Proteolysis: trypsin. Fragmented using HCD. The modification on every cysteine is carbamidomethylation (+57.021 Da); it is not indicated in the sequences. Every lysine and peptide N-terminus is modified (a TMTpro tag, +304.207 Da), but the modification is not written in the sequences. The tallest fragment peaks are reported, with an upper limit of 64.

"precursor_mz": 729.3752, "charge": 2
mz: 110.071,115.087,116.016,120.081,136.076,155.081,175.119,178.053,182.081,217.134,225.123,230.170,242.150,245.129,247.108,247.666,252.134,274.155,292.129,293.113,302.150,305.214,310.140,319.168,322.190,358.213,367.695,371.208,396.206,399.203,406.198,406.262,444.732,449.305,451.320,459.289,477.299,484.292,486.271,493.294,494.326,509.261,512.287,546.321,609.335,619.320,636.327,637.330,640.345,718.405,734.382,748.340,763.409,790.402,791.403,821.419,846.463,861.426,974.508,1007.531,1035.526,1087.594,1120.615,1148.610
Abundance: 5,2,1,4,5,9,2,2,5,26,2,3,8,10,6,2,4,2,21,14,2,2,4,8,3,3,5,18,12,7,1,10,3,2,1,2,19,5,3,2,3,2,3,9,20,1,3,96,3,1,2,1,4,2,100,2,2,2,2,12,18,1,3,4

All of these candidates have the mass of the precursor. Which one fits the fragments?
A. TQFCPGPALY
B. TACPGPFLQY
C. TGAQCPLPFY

B, which is TACPGPFLQY. Compare the matched b and y ions: 2 for A, 10 for B and 3 for C.

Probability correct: 99%
Matched peaks: {"b5": 791.403, "b3": 637.330, "int. PF-CO": 217.134, "y2-H2O": 292.129, "a3": 609.335, "b2": 477.299, "b7": 1035.526, "y2-NH3": 293.113, "a7": 1007.531, "b1": 406.262, "int. PF": 245.129, "int. PG": 155.081, "int. LQ": 242.150, "int. PGPF": 399.203, "y1": 182.081, "imm Y": 136.076, "y2": 310.140, "int. PGP": 252.134, "a5": 763.409, "imm F": 120.081, "b8": 1148.610, "int. PFL": 358.213, "int. PGPFL": 512.287, "int. PGPFLQ": 640.345, "a8": 1120.615, "int. PFLQ": 486.271, "b4": 734.382, "tag ion": 305.214, "int. GPF": 302.150, "y7": 821.419, "a2": 449.305, "b2-H2O": 459.289, "b3-H2O": 619.320, "y3-NH3": 406.198}